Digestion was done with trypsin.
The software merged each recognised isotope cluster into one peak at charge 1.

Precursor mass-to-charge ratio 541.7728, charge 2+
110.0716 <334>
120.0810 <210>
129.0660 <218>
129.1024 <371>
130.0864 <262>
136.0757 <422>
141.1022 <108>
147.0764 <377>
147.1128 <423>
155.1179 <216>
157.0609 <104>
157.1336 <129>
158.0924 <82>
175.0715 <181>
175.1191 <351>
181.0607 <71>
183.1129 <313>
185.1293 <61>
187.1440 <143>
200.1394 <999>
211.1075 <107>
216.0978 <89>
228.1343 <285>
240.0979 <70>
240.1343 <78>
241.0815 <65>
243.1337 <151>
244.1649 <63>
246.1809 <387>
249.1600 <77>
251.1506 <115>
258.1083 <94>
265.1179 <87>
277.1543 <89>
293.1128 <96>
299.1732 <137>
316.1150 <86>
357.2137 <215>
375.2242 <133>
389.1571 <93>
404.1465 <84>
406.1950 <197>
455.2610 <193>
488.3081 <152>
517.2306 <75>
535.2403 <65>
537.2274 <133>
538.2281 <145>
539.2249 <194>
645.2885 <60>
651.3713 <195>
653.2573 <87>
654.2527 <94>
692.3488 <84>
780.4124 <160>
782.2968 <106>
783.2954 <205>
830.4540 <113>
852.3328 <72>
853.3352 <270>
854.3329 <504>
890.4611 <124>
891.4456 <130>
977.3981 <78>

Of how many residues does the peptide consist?
It has 9 residues.

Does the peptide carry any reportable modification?
No, nothing to report.

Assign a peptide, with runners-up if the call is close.
SSQEYLEVK [high]

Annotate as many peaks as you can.
y1-18: 129.10
y1-17: 130.09
imm. Y: 136.08
a2: 147.08
y1: 147.11
b2-18: 157.06
b2: 175.07
y2: 246.18
y3-18: 357.21
y3: 375.22
int. EYL: 406.20
y4: 488.31
int. EYLE: 535.24
y5: 651.37
y6: 780.41
y7-18: 890.46
y7-17: 891.45

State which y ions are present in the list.
y1, y2, y3, y4, y5 and y6.

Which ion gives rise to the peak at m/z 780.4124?
mz=780.4124; ion=y6; description=the last 6 residues (EYLEVK), charge 1+

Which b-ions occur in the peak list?
b2.